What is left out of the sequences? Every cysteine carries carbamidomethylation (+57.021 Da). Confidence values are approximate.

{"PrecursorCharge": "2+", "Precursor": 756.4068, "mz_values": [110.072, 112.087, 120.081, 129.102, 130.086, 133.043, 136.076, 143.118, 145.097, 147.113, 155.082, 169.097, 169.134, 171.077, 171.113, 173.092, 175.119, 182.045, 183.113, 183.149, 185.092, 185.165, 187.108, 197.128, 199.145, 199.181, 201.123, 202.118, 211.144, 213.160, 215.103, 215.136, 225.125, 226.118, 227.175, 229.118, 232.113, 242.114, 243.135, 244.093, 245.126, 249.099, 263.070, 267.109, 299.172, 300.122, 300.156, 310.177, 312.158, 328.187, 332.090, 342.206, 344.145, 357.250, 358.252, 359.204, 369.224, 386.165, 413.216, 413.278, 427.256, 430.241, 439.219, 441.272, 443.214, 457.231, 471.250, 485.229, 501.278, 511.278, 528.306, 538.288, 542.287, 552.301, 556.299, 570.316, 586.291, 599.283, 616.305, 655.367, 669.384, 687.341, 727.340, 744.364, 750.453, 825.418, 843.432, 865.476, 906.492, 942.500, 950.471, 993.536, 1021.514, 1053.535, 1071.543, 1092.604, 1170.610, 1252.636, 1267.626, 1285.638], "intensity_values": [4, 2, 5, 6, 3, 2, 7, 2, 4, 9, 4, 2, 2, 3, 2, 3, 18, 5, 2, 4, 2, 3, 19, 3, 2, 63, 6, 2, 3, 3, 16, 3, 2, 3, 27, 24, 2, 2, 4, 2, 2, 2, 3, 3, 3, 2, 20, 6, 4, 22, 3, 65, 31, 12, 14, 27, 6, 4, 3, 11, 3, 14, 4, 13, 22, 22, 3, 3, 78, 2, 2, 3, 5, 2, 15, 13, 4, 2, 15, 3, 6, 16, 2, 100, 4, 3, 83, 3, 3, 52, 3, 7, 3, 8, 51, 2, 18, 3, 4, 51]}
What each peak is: 175.119: y1 +R | 359.204: y3 +PS | 430.241: y4 +A | 501.278: y5 +A | 616.305: y6 +D | 687.341: y7 +A | 744.364: y8 +G | 843.432: y9 +V | 942.500: y10 +V | 1071.543: y11 +E | 1170.610: y12 +V | 1285.638: y13 +D | 227.175: b2 +II | 342.206: b3 +D | 441.272: b4 +V | 570.316: b5 +E | 669.384: b6 +V | 245.126: y2-NH3 | 413.216: y4-NH3 | 599.283: y6-NH3 | 727.340: y8-NH3 | 825.418: y9-H2O | 1053.535: y11-H2O | 1267.626: y13-H2O | 552.301: b5-H2O | 199.181: a2 | 413.278: a4 | 169.097: int AP | 185.092: int PS | 187.108: int DV-CO | 199.145: int VV | 201.123: int ID-CO | 215.103: int DV | 229.118: int ID | 244.093: int GAD | 328.187: int IDV | 344.145: int DVE | 427.256: int VEVV | 443.214: int DVEV | 457.231: int IDVE | 112.087: R-NH3 immonium
Proposed peptides:
1. IIDVEVVGADAAPSR [0.99]
Modified residues: none; Chemical formula: C65H110N18O23; Share of listed intensity explained: 78%; Backbone bonds with an ion: 12 of 14

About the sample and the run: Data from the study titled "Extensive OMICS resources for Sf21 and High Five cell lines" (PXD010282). Species listed for the study: Spodoptera frugiperda and Trichoplusia ni. Experimental condition: strain: Sf21; material: cells; extract: tryptic peptides, high pH reversed-phase prefractionated; method: MaxQuant Andromeda peak list, HCD FTMS. Proteins were proteolysed with trypsin. Charge deconvolution was applied to those fragments whose charge was readable.